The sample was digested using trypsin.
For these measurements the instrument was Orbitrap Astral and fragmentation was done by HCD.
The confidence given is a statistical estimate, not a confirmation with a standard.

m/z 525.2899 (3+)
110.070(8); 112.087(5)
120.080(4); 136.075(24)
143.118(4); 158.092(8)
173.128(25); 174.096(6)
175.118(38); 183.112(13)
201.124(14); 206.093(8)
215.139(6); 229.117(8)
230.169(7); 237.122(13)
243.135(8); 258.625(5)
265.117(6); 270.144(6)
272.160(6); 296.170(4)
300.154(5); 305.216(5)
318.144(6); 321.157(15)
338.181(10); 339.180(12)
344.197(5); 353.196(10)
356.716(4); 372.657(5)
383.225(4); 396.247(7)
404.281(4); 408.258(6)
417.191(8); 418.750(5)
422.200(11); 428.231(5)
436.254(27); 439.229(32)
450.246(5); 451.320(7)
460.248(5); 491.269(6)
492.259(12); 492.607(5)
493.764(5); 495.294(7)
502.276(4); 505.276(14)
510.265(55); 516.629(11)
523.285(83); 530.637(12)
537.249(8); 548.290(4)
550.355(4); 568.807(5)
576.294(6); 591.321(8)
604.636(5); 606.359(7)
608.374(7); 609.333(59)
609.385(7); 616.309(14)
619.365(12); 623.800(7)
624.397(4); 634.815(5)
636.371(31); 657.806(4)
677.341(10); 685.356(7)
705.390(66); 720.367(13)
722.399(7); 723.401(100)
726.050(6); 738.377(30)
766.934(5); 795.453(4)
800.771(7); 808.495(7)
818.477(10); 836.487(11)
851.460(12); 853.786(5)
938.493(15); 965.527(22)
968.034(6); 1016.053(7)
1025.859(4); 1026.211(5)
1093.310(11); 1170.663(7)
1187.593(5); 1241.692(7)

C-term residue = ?
R, arginine.

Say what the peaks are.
{"y1": 175.118, "y2": 338.181, "y3": 439.229, "y4": 510.265, "y5": 609.333, "y6": 738.377, "y7": 851.460, "y8": 938.493, "b1": 436.254, "b2": 523.285, "b3": 636.371, "b4": 723.401, "b5": 836.487, "b6": 965.527, "y1-NH3": 158.092, "y2-NH3": 321.157, "y3-NH3": 422.200, "y4-H2O": 492.259, "y5-H2O": 591.321, "y6-H2O": 720.367, "b2-H2O": 505.276, "b4-H2O": 705.390, "b5-H2O": 818.477, "a1": 408.258, "a2": 495.294, "a3": 608.374, "a5": 808.495, "internal SL-CO": 173.128, "internal SL-H2O": 183.112, "internal SL": 201.124, "internal LE-CO": 215.139, "internal EV": 229.117, "internal TY-CO": 237.122, "internal LE": 243.135, "internal TY": 265.117, "internal VAT": 272.160, "internal EVA": 300.154, "R-NH3 immonium": 112.087, "Y immonium": 136.075, "cleaved tag": 305.216}

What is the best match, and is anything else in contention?
1. [TMTpro]-MSLSLEVATYR	99%